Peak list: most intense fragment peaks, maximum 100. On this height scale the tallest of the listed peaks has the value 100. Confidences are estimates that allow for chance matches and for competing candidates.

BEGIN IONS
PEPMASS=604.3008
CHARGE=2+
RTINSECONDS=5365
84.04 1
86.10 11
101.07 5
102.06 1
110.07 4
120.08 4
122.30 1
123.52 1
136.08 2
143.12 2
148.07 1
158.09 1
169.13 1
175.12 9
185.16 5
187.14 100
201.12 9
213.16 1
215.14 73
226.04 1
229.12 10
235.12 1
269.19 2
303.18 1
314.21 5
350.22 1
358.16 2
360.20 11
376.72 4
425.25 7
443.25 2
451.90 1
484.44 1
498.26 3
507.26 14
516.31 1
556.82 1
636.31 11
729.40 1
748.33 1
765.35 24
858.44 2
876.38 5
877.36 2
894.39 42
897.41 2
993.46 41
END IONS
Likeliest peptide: TLVEEEFGQR (99%)
Chemical formula: C52H82N14O19 | Precursor error: -0.8 ppm | Share of listed intensity explained: 90% | Source protein: U4/U6.U5 tri-snRNP-associated protein 1 (SART1, O43290) | Species: Homo sapiens
Peaks accounted for: 84.04 imm E-H2O; 86.10 imm L/I; 101.07 imm Q; 102.06 imm E; 120.08 imm F; 158.09 y1-NH3; 175.12 y1; 185.16 internal-LV-CO; 187.14 a2; 201.12 internal-VE-CO; 213.16 internal-LV; 215.14 b2; 229.12 internal-VE; 303.18 y2; 314.21 b3; 358.16 internal-VEE; 360.20 y3; 443.25 b4; 507.26 y4; 636.31 y5; 748.33 y6-NH3; 765.35 y6; 876.38 y7-H2O; 877.36 y7-NH3; 894.39 y7; 993.46 y8

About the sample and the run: Organism: Homo sapiens. Sample details: strain: K562; treatment: none (nuclear proteome); extract: nuclear extract, FASP digest; method: label-free, SAX fractionation; fraction: SAX pH 8. The technique used to fragment the peptides was HCD.